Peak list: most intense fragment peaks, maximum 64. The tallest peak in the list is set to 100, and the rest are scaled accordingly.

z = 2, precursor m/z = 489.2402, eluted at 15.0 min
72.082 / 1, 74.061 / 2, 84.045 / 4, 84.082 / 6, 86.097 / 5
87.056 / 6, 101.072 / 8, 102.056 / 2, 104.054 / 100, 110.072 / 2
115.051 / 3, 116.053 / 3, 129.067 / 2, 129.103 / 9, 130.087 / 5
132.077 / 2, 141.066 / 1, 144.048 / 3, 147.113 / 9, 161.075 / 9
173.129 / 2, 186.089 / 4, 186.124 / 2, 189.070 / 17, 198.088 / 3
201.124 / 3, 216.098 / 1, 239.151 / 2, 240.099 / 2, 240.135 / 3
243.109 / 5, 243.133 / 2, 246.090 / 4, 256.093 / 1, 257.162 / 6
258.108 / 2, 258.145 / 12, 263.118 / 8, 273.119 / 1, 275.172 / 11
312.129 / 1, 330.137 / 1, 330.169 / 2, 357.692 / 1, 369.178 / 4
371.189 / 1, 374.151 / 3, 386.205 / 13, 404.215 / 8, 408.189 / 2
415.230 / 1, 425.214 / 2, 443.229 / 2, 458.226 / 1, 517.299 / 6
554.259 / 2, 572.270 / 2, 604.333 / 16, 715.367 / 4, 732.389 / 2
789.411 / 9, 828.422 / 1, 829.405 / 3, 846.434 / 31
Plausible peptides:
1) MGGQSLEQK (prob. 99%)
Modifications: none | Monoisotopic mass: 976.4648 Da | Precursor error: +1.1 ppm | Backbone bonds with an ion: 8 of 8 | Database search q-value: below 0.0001 | Source protein: Obg-like ATPase homolog (FUG_LOCUS477358, A0A4E9EI42) | Species: Gibberella zeae | Order taken from the database: none
Assignments:
72.082 / 1 <unassigned>, 74.061 / 2 <unassigned>, 84.045 / 4 <immonium E-H2O>, 84.082 / 6 <immonium K-NH3>, 86.097 / 5 <immonium L/I>
87.056 / 6 <int GG-CO>, 101.072 / 8 <immonium Q>, 102.056 / 2 <immonium E>, 104.054 / 100 <immonium M>, 110.072 / 2 <unassigned>
115.051 / 3 <int GG>, 116.053 / 3 <unassigned>, 129.067 / 2 <unassigned>, 129.103 / 9 <y1-H2O>, 130.087 / 5 <y1-NH3>
132.077 / 2 <unassigned>, 141.066 / 1 <unassigned>, 144.048 / 3 <unassigned>, 147.113 / 9 <y1>, 161.075 / 9 <a2>
173.129 / 2 <int SL-CO>, 186.089 / 4 <int GQ>, 186.124 / 2 <unassigned>, 189.070 / 17 <b2>, 198.088 / 3 <int QS-H2O>
201.124 / 3 <int SL>, 216.098 / 1 <int QS>, 239.151 / 2 <unassigned>, 240.099 / 2 <int EQ-H2O>, 240.135 / 3 <unassigned>
243.109 / 5 <int GGQ>, 243.133 / 2 <int LE>, 246.090 / 4 <b3>, 256.093 / 1 <unassigned>, 257.162 / 6 <y2-H2O>
258.108 / 2 <int EQ>, 258.145 / 12 <y2-NH3>, 263.118 / 8 <unassigned>, 273.119 / 1 <int GQS>, 275.172 / 11 <y2>
312.129 / 1 <unassigned>, 330.137 / 1 <unassigned>, 330.169 / 2 <int SLE>, 357.692 / 1 <y6-H2O(2+)>, 369.178 / 4 <unassigned>
371.189 / 1 <unassigned>, 374.151 / 3 <b4>, 386.205 / 13 <y3-H2O>, 404.215 / 8 <y3>, 408.189 / 2 <unassigned>
415.230 / 1 <unassigned>, 425.214 / 2 <unassigned>, 443.229 / 2 <unassigned>, 458.226 / 1 <int QSLE>, 517.299 / 6 <y4>
554.259 / 2 <unassigned>, 572.270 / 2 <unassigned>, 604.333 / 16 <y5>, 715.367 / 4 <y6-NH3>, 732.389 / 2 <y6>
789.411 / 9 <y7>, 828.422 / 1 <y8-H2O>, 829.405 / 3 <y8-NH3>, 846.434 / 31 <y8>

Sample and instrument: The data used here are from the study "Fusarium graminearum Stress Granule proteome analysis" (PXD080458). The sample was sourced from Fusarium graminearum. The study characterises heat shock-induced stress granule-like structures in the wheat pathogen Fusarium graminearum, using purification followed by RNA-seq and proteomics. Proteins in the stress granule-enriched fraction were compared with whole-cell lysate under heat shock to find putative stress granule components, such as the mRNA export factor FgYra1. The sample: extract: stress granule-enriched fraction. Proteins were proteolysed with trypsin. The experiment used Q Exactive as its mass spectrometer.